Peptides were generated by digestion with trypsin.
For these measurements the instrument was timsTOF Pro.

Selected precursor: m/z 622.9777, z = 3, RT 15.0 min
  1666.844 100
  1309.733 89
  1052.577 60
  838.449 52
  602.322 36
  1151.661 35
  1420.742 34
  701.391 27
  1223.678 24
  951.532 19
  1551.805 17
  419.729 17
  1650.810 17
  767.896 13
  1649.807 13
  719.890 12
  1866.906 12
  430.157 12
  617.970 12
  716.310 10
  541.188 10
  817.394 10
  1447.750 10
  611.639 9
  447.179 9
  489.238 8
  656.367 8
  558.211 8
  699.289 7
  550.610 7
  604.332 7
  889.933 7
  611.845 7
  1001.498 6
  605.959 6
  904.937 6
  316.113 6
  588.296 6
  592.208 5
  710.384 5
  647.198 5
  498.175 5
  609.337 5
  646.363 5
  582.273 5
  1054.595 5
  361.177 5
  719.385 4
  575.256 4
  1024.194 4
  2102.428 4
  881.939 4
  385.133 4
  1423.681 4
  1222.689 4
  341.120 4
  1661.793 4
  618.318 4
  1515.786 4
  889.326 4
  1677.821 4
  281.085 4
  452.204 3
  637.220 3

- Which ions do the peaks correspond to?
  {"316.113": "b3", "361.177": "y3", "419.729": "y7++", "430.157": "b4", "489.238": "y4", "541.188": "b5-NH3", "558.211": "b5", "575.256": "b11-NH3++", "602.322": "y5", "611.845": "y11++", "646.363": "y12-H2O++", "701.391": "y6", "710.384": "y13-H2O++", "719.385": "y13++", "767.896": "y14-NH3++", "838.449": "y7", "889.933": "y16-NH3++", "951.532": "y8", "1052.577": "y9", "1151.661": "y10", "1222.689": "y11", "1309.733": "y12", "1420.742": "y13-NH3", "1551.805": "y14", "1649.807": "y15-NH3", "1650.810": "y15-NH3 13C", "1666.844": "y15"}

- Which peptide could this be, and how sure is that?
  AEDNQSAVTIHVLQGER (very strong, 99%)

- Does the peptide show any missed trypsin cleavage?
  Zero.

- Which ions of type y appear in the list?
  y3, y4, y5, y6, y7, y8, y9, y10, y11, y12, y13, y14 and y15.